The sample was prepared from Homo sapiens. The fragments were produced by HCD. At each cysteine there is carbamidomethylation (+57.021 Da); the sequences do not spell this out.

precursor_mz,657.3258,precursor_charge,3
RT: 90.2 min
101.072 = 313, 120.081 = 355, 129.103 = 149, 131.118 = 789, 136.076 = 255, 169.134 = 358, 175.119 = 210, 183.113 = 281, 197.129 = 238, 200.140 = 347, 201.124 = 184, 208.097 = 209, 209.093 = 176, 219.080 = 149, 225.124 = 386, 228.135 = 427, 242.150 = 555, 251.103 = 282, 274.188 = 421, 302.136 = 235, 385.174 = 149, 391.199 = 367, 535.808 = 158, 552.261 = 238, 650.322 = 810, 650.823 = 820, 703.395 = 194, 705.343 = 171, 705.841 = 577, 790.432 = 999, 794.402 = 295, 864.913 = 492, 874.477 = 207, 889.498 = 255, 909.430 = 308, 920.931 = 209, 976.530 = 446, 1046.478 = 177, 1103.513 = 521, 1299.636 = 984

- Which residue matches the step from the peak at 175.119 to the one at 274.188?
  It works out to 99.069, which fits valine (V) (residue mass 99.068).

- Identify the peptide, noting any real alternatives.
  LQSDVQPVGHDYVEEVR - 99%

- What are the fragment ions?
    175.119 y1
  274.188 y2
  794.402 y6
  909.430 y7
  1103.513 y9
  552.261 y9²⁺
  1299.636 y11
  650.322 y11²⁺
  864.913 y15²⁺
  242.150 b2
  705.343 y12-H2O²⁺
  705.841 y12-NH3²⁺
  225.124 b2-NH3
  169.134 int(PV-CO)
  197.129 int(PV)
  200.140 int(VQ-CO)
  228.135 int(VQ)
  302.136 int(SDV)
  101.072 Q immonium
  136.076 Y immonium
  650.823 y11²⁺ iso1

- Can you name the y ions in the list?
  y1, y2, y6, y7, y9, y11 and y15.

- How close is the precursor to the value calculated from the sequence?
  m/z calculated: 657.3253. Resulting error: +0.7 ppm.

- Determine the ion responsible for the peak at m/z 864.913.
  m/z 864.913 corresponds to y15²⁺, i.e. the last 15 residues (SDVQPVGHDYVEEVR), charge 2+.

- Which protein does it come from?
  Zinc finger RNA-binding protein (ZFR, Q96KR1), residues 557 to 573.